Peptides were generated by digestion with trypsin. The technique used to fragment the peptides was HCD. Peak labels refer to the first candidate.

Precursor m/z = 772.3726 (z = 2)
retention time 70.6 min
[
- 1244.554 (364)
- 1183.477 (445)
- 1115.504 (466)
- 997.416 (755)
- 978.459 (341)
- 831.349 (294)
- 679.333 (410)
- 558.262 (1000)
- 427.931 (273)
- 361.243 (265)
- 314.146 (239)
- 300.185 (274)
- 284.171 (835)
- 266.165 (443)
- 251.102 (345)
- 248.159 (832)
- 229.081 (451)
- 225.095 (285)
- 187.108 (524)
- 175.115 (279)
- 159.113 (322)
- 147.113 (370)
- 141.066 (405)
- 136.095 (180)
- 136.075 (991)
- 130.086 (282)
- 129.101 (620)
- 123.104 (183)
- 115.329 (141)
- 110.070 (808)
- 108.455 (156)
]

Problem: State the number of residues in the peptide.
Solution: Residue count: 13.

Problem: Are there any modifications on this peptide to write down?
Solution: The answer is no.

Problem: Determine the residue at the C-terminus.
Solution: K, lysine.

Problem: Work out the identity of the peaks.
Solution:
  147.113 y1 +K
  248.159 y2 +T
  361.243 y3 +I
  978.459 y8
  1115.504 y9 +H
  558.262 y9^2
  1244.554 y10 +E
  679.333 y11^2 +I
  187.108 b2 +SV
  997.416 b9
  129.101 y1-H2O
  130.086 y1-NH3
  159.113 a2
  110.070 imm(H)

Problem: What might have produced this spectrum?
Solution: SVIEHDSDNWITK (very high)

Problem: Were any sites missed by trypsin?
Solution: No missed sites.

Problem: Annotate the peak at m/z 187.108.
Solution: The peak at m/z 187.108 is the ion b2, which here means the first 2 residues (SV), charge 1+.